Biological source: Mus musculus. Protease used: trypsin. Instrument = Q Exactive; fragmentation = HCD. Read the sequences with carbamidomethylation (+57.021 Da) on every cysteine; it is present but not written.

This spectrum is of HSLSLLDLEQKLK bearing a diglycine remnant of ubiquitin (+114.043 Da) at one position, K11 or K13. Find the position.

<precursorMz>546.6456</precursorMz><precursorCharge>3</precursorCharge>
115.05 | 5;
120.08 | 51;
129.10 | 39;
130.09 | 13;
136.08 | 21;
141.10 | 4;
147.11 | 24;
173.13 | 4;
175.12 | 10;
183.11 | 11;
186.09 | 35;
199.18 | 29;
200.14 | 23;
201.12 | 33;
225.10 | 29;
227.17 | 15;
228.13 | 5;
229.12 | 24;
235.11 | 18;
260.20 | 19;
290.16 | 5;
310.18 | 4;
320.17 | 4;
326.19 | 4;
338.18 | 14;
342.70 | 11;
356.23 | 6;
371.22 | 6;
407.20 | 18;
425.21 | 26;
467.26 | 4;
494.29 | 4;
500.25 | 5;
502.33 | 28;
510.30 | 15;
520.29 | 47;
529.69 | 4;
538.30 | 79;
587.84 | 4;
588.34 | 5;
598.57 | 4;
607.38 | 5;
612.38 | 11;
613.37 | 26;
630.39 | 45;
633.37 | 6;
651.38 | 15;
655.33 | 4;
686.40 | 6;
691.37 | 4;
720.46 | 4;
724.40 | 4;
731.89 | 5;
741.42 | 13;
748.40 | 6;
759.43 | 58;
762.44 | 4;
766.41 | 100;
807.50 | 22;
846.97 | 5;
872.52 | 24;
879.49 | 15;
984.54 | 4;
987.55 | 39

K11 bears the modification, and the peptide is HSLSLLDLEQK(gg)LK. Looking at y1 at 147.11 and y2 at 260.20, the match is with K11, not with K13.

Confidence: 0.99
Peak labels: y1 at 147.11, y2 at 260.20, y3 at 502.33, y4 at 630.39, y5 at 759.43, y6 at 872.52, y7 at 987.55, b2 at 225.10, b3 at 338.18, b4 at 425.21, b5 at 538.30, b6 at 651.38, b6++ at 326.19, b7 at 766.41, b8 at 879.49, y1-H2O at 129.10, y1-NH3 at 130.09, y4-H2O at 612.38, y4-NH3 at 613.37, y5-H2O at 741.42, y5-H2O++ at 371.22, b3-H2O at 320.17, b4-H2O at 407.20, b5-H2O at 520.29, b6-H2O at 633.37, b7-H2O at 748.40, a5 at 510.30, internal-SL-CO at 173.13, internal-SL-H2O at 183.11, internal-LL-CO at 199.18, internal-SL at 201.12, internal-LL at 227.17, internal-LD at 229.12, internal-K(gg)L at 356.23, internal-EQK(gg) at 500.25